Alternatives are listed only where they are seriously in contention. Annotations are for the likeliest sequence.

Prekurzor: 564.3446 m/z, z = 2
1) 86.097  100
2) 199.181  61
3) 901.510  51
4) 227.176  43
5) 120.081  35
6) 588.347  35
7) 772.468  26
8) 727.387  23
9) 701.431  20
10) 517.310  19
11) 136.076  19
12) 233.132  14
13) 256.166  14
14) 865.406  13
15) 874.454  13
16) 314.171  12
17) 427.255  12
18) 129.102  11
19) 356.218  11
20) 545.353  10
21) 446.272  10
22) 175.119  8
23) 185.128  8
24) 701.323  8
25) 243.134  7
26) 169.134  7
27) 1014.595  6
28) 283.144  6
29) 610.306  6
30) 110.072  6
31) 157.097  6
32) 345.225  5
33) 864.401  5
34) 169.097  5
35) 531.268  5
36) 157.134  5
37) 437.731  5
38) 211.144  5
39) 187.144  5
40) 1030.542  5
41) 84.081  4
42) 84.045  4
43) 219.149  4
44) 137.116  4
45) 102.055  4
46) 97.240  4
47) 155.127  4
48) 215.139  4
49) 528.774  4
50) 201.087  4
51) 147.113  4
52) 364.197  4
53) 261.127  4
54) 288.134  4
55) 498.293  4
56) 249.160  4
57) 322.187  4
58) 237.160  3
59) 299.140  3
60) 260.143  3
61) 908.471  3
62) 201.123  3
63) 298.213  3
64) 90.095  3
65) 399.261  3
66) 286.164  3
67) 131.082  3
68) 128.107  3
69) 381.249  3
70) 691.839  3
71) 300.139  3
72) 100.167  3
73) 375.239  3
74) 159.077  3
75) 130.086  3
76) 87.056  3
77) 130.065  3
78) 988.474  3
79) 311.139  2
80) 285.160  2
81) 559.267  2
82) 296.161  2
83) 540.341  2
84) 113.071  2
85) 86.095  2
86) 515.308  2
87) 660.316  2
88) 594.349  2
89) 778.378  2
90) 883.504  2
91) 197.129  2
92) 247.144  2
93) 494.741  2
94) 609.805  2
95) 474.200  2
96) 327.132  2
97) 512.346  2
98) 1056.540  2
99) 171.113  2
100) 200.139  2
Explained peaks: y1+ (175.119), y3+ (345.225), y4+ (446.272), y5+ (517.310), y6+ (588.347), y7+ (701.431), y8+ (772.468), y9+ (901.510), y10+ (1014.595), b2+ (227.176), b3+ (356.218), b4+ (427.255), b5+ (540.341), y6-NH3++ (286.164), y9-H2O+ (883.504), a2+ (199.181), a4+ (399.261), a5+ (512.346), TG-CO internal (131.082), AL-CO internal (157.134), TG internal (159.077), GL internal (171.113), AL internal (185.128), EA internal (201.087), LE-CO internal (215.139), LE internal (243.134), ALA internal (256.166), LEA-H2O internal (296.161), LEA internal (314.171), Imm-E-H2O (84.045), Imm-L/I (86.097), Imm-E (102.055)
Suggested sequence: ILEALAATGLR - very strong, 99%
Modified residues: none | Chemical formula: C50H90N14O15 | Calculated mass: 1126.6710 Da | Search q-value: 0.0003 | Species: Drosophila melanogaster | Observed mass: 1126.675 Da

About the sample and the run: The sample material stems from Drosophila melanogaster. Experimental condition: strain: S2R+; material: cells; silac mix: Hakai knockdown (heavy) vs lacZ control knockdown (light), forward. Digestion was done with trypsin. Setup: Q Exactive Plus, HCD.